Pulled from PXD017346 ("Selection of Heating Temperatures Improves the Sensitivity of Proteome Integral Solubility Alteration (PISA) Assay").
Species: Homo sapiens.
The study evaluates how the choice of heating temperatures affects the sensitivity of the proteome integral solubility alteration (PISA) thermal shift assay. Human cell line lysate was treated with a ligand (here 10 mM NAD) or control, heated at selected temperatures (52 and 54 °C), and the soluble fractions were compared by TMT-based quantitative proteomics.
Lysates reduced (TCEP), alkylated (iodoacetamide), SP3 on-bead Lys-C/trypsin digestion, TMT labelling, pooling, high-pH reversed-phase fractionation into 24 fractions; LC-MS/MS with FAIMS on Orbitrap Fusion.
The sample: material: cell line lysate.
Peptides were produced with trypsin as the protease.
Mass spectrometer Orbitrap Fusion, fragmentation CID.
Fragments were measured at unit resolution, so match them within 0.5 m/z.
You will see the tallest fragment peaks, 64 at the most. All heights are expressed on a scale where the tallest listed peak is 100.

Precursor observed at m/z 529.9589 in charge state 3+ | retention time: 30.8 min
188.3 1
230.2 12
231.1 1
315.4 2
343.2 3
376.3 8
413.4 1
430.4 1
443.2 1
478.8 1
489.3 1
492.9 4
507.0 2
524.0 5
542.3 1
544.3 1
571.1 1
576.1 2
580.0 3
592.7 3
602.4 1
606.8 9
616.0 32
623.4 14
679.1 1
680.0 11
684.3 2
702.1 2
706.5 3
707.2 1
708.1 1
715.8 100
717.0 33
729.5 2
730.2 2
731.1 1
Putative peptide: (+229.16)-LSAMMGAVAEK(+229.16) and a sodium ion in place of a proton (+21.982 Da), position not fixed by the fragments, probability 0.40; or another sequence or form, probability 0.60
Fragment ions: 343.2 (b1+), 376.3 (y1+), 524.0 (precursor-H2O+++), 580.0 (y9++), 606.8 (b10++), 623.4 (y10++)